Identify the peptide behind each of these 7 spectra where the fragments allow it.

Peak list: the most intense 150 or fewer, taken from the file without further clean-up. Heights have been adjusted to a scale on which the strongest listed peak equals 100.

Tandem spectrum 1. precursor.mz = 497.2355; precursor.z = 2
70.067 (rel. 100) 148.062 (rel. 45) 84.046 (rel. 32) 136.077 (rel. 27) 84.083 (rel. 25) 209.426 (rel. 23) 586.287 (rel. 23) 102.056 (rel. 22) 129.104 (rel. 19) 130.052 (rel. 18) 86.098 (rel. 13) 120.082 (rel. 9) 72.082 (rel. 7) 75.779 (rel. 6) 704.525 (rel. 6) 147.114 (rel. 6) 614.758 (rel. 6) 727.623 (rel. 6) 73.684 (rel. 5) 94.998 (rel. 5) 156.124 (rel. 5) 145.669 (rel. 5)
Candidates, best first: none found

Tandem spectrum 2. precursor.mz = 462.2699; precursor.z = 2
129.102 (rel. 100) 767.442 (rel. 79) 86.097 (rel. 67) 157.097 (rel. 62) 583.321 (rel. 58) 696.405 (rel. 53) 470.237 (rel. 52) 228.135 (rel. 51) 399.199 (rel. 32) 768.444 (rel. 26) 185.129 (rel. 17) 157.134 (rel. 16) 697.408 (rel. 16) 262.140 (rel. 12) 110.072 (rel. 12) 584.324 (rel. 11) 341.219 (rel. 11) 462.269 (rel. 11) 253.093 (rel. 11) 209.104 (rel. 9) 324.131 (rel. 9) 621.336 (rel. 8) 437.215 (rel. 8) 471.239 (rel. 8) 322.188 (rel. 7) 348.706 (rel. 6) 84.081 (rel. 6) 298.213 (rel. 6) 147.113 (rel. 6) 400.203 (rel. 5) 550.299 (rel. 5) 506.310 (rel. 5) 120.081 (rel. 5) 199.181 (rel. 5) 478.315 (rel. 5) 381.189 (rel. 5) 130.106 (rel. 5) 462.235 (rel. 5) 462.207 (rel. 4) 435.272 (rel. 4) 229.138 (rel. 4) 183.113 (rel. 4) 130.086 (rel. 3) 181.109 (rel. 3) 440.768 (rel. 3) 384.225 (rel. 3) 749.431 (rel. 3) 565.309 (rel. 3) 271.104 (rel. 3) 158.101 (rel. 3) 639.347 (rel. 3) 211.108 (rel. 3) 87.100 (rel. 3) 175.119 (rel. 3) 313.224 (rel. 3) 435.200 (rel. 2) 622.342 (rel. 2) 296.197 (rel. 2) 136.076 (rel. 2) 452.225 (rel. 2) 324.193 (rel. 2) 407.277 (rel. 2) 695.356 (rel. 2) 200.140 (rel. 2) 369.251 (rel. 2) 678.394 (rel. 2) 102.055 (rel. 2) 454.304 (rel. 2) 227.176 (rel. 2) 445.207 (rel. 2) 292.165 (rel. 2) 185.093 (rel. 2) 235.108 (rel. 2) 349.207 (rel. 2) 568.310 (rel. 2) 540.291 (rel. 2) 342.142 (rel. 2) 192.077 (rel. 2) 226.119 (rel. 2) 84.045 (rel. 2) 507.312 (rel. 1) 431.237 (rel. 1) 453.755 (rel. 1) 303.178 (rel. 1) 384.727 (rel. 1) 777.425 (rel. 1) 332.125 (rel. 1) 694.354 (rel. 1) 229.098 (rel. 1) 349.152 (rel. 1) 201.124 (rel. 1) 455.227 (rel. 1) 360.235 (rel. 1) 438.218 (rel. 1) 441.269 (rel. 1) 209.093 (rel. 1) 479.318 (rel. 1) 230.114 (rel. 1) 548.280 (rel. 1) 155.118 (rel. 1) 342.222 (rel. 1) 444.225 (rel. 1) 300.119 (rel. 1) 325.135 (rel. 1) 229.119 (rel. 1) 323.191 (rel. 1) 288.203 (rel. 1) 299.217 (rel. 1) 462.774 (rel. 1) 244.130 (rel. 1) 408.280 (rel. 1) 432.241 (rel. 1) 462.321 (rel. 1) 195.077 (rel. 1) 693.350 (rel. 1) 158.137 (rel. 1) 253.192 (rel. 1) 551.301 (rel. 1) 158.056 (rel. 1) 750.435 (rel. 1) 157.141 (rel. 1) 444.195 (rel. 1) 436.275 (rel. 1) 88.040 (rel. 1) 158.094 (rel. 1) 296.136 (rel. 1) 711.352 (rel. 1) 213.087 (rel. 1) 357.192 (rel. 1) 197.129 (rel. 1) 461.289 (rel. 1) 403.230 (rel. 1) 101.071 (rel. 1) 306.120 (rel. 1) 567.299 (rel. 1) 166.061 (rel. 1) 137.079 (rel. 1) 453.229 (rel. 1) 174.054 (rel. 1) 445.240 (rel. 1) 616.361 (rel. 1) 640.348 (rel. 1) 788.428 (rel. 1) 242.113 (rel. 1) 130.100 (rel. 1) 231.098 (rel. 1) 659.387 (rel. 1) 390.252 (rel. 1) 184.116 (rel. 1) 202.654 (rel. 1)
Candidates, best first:
- (ac)-IALIAHDK via the M+1 peak (probable, 90%)
Share of listed intensity explained: 70%
Peak annotations:
y1+ +K 147.11
y2+ +D 262.14
y3+ +H 399.20
y4+ +A 470.24
y5+ +I 583.32
y5++ 292.17
y6+ +L 696.41
y6++ 348.71
y7+ +A 767.44
y7++ 384.23
y1-H2O+ 129.10
y1-NH3+ 130.09
y2-H2O+ 244.13
y3-H2O+ 381.19
y4-H2O+ 452.23
y5-H2O+ 565.31
y6-H2O+ 678.39
y7-H2O+ 749.43
internal-AL-CO 157.13
internal-AH-CO 181.11
internal-AL 185.13
internal-LI-CO 199.18
internal-AH 209.10
internal-LI 227.18
internal-HD 253.09
internal-ALI 298.21
internal-IAH 322.19
internal-AHD 324.13
internal-ALIA 369.25
internal-LIAH 435.27
internal-IAHD 437.22
imm(K-NH3) 84.08
imm(L/I) 86.10
imm(D) 88.04
imm(H) 110.07
imm(L/I) isotope 87.10
y1-H2O+ isotope 130.11
internal-ALI isotope 299.22
internal-IAH isotope 323.19
internal-AHD isotope 325.14
y6++ isotope 349.21
y7++ isotope 384.73
y3+ isotope 400.20
internal-LIAH isotope 436.28
internal-IAHD isotope 438.22
y4-H2O+ isotope 453.23
y4+ isotope 471.24
y5+ isotope 584.32
y6+ isotope 697.41
y7-H2O+ isotope 750.44
y7+ isotope 768.44

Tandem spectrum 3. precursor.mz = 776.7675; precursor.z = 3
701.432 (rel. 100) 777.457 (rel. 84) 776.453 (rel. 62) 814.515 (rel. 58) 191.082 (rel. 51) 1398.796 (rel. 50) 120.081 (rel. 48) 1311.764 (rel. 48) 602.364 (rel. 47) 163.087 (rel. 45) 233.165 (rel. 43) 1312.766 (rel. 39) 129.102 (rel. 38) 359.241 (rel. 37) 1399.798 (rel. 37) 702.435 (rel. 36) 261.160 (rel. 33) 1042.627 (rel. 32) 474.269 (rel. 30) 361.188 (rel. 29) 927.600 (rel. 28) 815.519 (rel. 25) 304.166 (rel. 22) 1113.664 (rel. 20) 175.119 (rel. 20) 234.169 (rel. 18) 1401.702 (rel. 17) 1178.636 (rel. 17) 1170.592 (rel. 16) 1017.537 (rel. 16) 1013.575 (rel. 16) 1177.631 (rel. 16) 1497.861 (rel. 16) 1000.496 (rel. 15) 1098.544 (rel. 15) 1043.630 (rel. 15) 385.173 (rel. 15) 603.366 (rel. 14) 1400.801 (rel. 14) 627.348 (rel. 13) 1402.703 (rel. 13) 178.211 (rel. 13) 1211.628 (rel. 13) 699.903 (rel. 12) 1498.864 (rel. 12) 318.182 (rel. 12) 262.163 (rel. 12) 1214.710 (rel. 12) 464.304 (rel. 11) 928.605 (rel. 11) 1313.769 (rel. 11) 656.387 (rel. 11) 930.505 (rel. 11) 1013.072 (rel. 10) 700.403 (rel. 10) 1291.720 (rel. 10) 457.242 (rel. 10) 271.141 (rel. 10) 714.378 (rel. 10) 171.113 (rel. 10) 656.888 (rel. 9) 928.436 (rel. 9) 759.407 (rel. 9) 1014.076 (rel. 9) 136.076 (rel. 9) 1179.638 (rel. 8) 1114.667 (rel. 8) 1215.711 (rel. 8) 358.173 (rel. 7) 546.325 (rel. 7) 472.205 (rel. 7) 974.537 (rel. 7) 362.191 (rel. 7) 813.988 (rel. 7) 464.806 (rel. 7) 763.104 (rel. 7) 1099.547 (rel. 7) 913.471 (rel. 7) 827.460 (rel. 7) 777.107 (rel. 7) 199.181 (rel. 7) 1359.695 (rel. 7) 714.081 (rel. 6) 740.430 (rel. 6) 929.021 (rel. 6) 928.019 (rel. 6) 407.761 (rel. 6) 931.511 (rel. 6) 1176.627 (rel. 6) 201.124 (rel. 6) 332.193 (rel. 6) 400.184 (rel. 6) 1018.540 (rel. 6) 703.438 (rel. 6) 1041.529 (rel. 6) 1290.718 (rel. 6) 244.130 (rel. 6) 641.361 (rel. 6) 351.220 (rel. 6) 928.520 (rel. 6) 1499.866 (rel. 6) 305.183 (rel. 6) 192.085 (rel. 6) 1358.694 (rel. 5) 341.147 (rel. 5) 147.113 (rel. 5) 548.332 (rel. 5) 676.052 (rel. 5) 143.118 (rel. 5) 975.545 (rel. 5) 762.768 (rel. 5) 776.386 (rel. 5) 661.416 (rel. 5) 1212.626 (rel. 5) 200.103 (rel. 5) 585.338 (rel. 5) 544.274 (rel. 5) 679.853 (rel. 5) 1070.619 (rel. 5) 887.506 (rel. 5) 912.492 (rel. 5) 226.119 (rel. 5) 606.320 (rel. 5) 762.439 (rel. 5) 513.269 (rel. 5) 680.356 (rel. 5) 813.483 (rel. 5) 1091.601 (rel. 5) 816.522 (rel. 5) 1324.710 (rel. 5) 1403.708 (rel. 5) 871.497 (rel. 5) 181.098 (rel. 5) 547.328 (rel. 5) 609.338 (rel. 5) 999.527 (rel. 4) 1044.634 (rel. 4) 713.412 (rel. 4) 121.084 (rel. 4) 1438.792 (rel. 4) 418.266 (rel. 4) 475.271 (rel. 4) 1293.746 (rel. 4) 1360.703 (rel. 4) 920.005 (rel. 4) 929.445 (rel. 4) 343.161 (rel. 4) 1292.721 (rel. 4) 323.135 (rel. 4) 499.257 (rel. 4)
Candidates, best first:
- (ac)-FLGLN(deam)DKVSPTADLIVKDAIR (secure, 99%)
Share of listed intensity explained: 51%
Peak annotations:
y1+ +R 175.12
y3+ +AI 359.24
y4+ +D 474.27
y5+ +K 602.36
y6+ +V 701.43
y6++ 351.22
y7+ +I 814.52
y7++ 407.76
y8+ +L 927.60
y8++ 464.30
y9+ +D 1042.63
y10+ +A 1113.66
y11+ +T 1214.71
y12+ +P 1311.76
y12++ 656.39
y13+ +S 1398.80
y13++ 699.90
y14+ +V 1497.86
y15++ +K 813.48
y19+++ 676.05
b13+ 1401.70
b17++ 928.02
y4-NH3+ 457.24
y5-NH3+ 585.34
y10-H2O++ 548.33
y12-H2O+ 1293.75
y14-H2O++ 740.43
y17-NH3++ 920.01
b8-H2O+ 912.49
b8-NH3+ 913.47
b9-NH3+ 1000.50
internal-LG-CO 143.12
internal-LG 171.11
internal-DK 244.13
internal-PTAD 385.17
imm(F) 120.08
imm(F) isotope 121.08
y8++ isotope 464.81
y4+ isotope 475.27
y5+ isotope 603.37
y12++ isotope 656.89
y13++ isotope 700.40
y6+ isotope 702.44
y6+ 2nd isotope 703.44
y15++ isotope 813.99
y7+ isotope 815.52
y7+ 2nd isotope 816.52
b17++ isotope 928.52
b17++ 2nd isotope 929.02
y9+ isotope 1043.63
y9+ 2nd isotope 1044.63
y10+ isotope 1114.67
y11+ isotope 1215.71
y12+ isotope 1312.77
y12+ 2nd isotope 1313.77
y13+ isotope 1399.80
y13+ 2nd isotope 1400.80
b13+ isotope 1402.70
b13+ 2nd isotope 1403.71
y14+ isotope 1498.86
y14+ 2nd isotope 1499.87

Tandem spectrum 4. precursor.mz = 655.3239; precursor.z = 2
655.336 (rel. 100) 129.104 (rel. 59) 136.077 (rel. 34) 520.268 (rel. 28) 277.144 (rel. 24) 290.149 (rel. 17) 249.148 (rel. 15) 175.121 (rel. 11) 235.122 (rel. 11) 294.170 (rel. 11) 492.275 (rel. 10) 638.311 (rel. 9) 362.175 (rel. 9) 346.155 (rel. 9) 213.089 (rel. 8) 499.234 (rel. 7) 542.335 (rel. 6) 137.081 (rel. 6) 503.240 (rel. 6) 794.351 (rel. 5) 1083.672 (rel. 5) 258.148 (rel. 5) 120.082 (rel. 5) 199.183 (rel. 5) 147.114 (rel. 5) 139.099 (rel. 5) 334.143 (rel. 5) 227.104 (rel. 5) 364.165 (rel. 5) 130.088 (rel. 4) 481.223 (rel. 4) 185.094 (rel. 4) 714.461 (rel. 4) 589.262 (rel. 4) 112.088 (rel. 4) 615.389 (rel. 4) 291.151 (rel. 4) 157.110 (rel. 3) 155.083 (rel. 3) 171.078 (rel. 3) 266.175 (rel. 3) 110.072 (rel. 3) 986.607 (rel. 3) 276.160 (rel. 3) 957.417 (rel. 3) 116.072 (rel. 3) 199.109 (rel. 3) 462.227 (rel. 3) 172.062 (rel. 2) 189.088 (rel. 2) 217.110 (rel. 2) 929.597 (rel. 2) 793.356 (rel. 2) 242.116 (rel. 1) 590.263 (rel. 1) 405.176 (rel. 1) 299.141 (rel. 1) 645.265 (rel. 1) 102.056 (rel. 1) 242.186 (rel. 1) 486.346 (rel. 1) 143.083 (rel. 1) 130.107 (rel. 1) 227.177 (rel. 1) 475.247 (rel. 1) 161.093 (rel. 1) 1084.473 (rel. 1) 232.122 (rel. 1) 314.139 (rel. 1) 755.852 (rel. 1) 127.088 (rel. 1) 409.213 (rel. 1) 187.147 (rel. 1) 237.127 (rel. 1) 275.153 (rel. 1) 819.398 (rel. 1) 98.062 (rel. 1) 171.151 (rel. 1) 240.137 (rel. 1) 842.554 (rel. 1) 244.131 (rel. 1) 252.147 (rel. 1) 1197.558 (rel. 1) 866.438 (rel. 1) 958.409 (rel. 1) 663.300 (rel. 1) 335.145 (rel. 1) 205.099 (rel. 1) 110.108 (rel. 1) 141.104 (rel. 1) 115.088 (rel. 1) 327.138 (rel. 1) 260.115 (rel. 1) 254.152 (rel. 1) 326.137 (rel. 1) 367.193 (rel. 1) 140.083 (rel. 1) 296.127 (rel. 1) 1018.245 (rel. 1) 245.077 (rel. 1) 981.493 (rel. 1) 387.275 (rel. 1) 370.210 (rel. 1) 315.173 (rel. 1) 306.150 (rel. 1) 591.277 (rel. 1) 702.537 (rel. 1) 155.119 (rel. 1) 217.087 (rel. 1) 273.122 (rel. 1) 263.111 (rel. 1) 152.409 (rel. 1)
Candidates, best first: no reliable match

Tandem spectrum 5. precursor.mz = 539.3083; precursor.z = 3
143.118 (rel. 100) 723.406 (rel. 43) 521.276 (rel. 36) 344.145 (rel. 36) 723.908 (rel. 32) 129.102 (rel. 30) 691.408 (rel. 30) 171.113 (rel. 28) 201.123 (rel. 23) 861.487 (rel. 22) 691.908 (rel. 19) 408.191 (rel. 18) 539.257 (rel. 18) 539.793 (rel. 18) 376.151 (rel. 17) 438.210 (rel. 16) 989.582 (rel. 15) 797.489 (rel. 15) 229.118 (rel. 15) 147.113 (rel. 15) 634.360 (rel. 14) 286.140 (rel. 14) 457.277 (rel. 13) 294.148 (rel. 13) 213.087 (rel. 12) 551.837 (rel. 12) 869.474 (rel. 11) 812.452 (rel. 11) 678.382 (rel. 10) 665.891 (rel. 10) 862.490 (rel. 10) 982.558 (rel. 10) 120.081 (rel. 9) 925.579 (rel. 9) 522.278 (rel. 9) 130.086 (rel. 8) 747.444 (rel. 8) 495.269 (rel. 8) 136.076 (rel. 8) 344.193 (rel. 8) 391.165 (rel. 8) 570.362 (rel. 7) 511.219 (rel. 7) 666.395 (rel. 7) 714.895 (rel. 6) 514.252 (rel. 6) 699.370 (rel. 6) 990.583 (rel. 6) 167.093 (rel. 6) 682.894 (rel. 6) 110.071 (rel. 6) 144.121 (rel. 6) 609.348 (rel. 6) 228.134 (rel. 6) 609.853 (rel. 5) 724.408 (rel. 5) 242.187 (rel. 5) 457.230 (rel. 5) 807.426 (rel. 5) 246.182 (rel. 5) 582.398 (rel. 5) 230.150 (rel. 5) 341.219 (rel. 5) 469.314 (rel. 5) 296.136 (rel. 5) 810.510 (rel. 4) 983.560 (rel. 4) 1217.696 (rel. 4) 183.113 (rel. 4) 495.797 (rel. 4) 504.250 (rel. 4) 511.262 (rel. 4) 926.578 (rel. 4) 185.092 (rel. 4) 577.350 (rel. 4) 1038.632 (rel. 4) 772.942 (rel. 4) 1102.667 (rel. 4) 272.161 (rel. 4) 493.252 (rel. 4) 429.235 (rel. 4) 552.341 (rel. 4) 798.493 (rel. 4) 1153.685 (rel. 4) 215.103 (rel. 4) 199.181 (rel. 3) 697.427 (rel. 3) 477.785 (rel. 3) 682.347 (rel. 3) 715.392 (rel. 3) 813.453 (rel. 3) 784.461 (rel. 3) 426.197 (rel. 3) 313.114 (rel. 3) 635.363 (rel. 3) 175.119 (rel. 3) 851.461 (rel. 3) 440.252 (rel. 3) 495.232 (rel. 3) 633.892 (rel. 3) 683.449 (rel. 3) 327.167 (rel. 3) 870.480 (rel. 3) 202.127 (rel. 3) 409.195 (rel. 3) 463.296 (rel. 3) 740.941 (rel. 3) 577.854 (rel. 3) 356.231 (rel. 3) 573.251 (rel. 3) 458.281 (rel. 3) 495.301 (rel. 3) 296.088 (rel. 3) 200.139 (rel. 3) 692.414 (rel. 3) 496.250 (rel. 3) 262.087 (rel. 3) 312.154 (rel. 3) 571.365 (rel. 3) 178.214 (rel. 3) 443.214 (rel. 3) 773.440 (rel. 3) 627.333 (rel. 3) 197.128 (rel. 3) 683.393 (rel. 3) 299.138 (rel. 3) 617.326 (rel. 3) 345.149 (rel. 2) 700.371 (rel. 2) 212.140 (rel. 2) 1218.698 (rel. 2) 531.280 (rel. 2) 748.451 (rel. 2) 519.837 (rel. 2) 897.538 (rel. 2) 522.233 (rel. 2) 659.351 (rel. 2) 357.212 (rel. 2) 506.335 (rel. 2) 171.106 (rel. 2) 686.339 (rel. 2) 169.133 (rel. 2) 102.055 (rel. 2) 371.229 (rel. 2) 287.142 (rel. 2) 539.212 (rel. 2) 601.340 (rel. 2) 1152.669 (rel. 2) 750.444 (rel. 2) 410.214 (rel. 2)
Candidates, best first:
- AVDLDIKNLILNM(ox)K (secure, 99%)
Share of listed intensity explained: 72%
Peak annotations:
y1+ +K 147.11
y2+ +M(ox) 294.15
y3+ +N 408.19
y4+ +L 521.28
y5+ +I 634.36
y6+ +L 747.44
y7+ +N 861.49
y8+ +K 989.58
y9+ +I 1102.67
y9++ 551.84
y10+ +D 1217.70
y10++ 609.35
y11++ +L 665.89
y12++ +D 723.41
y13++ +V 772.94
b2+ +AV 171.11
b3+ +D 286.14
b5+ +LD 514.25
b6+ +I 627.33
b8+ +KN 869.47
b9+ +L 982.56
y1-H2O+ 129.10
y1-NH3+ 130.09
y2-CH4SO+ 230.15
y3-CH4SO+ 344.19
y3-NH3+ 391.17
y4-CH4SO+ 457.28
y4-NH3+ 504.25
y5-CH4SO+ 570.36
y6-CH4SO+ 683.45
y7-CH4SO+ 797.49
y8-CH4SO+ 925.58
y9-CH4SO++ 519.84
y10-CH4SO+ 1153.69
y10-CH4SO++ 577.35
y11-CH4SO++ 633.89
y12-CH4SO++ 691.41
y12-NH3++ 714.90
y13-CH4SO++ 740.94
b8-H2O+ 851.46
a2+ 143.12
internal-NL-CO 200.14
internal-DL-CO 201.12
internal-VD 215.10
internal-NL 228.13
internal-DL 229.12
internal-IK 242.19
internal-NM(ox) 262.09
internal-NLI 341.22
internal-DLD 344.15
internal-IKN 356.23
internal-DIK 357.21
internal-VDLD 443.21
internal-DLDI 457.23
internal-IKNL 469.31
a2+ isotope 144.12
internal-DL-CO isotope 202.13
b3+ isotope 287.14
internal-DLD isotope 345.15
y3+ isotope 409.20
y4-CH4SO+ isotope 458.28
y4+ isotope 522.28
y9++ isotope 552.34
y5-CH4SO+ isotope 571.37
y10-CH4SO++ isotope 577.85
y10++ isotope 609.85
y5+ isotope 635.36
y11++ isotope 666.40
y12-CH4SO++ isotope 691.91
y12-CH4SO++ 2nd isotope 692.41
y12-NH3++ isotope 715.39
y12++ isotope 723.91
y12++ 2nd isotope 724.41
y6+ isotope 748.45
y13++ isotope 773.44
y7-CH4SO+ isotope 798.49
y7+ isotope 862.49
b8+ isotope 870.48
y8-CH4SO+ isotope 926.58
b9+ isotope 983.56
y8+ isotope 990.58
y10+ isotope 1218.70

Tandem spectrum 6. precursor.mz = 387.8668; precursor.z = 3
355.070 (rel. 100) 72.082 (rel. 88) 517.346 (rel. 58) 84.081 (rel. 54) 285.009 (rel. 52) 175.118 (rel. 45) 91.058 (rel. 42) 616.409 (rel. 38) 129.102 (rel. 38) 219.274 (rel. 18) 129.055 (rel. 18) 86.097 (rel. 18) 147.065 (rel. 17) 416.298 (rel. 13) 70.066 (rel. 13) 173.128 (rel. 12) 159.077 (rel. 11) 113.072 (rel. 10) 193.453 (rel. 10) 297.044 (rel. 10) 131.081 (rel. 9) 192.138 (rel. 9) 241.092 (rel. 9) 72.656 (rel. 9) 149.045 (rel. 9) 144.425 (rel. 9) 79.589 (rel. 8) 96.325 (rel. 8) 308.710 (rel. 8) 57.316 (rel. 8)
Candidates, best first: no confident match

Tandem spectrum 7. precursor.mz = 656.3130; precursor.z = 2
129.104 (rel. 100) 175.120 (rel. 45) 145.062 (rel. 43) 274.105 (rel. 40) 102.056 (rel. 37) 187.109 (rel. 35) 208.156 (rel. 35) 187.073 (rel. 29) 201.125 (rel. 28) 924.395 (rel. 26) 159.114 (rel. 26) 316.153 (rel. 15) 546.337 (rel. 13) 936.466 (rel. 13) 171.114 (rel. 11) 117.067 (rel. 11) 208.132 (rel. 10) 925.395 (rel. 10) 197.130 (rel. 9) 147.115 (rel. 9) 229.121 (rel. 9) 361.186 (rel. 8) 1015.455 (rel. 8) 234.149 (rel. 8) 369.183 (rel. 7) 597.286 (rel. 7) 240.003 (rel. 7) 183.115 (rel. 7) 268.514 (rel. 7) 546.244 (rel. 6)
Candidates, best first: no reliable match

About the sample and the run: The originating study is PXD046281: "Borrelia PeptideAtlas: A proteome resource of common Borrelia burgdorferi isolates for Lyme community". The sample was obtained from Borreliella burgdorferi.